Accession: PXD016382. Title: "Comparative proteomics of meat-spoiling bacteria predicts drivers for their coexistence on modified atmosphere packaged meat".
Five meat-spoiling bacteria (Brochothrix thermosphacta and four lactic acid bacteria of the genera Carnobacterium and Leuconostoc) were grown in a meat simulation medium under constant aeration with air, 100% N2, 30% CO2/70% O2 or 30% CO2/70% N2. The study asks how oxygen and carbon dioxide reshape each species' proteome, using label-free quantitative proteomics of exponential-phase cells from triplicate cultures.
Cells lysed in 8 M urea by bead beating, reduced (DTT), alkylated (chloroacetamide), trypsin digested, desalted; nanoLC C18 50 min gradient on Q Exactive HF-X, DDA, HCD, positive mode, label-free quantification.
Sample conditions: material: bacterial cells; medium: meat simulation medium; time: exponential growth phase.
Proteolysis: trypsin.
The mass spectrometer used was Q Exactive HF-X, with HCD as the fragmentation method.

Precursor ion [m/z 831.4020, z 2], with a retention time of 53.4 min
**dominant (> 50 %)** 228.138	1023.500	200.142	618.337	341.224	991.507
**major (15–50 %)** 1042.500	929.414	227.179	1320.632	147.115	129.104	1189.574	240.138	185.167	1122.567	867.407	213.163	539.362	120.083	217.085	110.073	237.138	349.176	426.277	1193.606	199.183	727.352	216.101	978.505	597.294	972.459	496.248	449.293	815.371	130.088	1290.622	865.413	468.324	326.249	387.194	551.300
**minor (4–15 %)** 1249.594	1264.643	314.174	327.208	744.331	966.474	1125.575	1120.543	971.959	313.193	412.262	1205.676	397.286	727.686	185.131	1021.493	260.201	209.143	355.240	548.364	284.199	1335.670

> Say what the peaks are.
120.083 imm F | 129.104 y1-H2O | 130.088 y1-NH3 | 147.115 y1 | 240.138 b3-H2O | 349.176 y3 | 496.248 y4 | 597.294 y5 | 744.331 y6 | 815.371 y7 | 865.413 y8-CH4SO | 929.414 y8 | 978.505 y9-CH4SO | 1042.500 y9 | 1125.575 y10-CH4SO | 1189.574 y10 | 1290.622 y11

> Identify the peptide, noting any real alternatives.
GSLNTFLNAM(ox)TFSDK, 90%
Further peaks fit a co-eluting peptide: LLVAAAVGVSNDTFQR, 2+, precursor 830.97. Ions: 227.179 b2 | 326.249 b3 | 397.286 b4 | 468.324 b5 | 539.362 b6 | 551.300 y4 | 867.407 y7 | 966.474 y8 | 1023.500 y9 | 1122.567 y10 | 1193.606 y11 | 1264.643 y12